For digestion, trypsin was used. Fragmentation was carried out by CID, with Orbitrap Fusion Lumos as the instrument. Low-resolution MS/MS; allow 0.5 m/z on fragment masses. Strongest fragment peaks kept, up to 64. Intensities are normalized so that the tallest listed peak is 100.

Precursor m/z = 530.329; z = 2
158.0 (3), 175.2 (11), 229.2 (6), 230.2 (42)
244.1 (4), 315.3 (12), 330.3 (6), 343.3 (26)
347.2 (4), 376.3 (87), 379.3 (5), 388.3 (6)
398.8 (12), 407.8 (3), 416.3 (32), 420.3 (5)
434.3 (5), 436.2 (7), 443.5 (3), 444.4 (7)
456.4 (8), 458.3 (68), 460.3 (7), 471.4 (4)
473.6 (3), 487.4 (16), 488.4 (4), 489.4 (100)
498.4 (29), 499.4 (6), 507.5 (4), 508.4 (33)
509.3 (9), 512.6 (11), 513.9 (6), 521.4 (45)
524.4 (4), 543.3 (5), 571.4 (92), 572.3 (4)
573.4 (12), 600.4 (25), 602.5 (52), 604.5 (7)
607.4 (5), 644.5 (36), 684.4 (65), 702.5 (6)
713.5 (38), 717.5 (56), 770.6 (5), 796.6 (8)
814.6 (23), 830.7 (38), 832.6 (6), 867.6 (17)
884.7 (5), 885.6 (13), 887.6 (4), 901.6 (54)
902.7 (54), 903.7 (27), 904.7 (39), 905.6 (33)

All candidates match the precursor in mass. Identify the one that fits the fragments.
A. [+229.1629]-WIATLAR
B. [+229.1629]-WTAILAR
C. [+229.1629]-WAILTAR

[+229.1629]-WAILTAR, labeled C. Ion types: b and y; matched: 8 for A, 6 for B and 12 for C.

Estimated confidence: 99%
Annotation: 175.2 y1, 229.2 y2-NH3, 330.3 y3-NH3, 347.2 y3, 388.3 a1, 416.3 b1, 460.3 y4, 487.4 b2, 488.4 b2 13C, 521.4 p-H2O++, 573.4 y5, 600.4 b3, 644.5 y6, 713.5 b4, 796.6 b5-H2O, 814.6 b5, 867.6 b6-H2O, 885.6 b6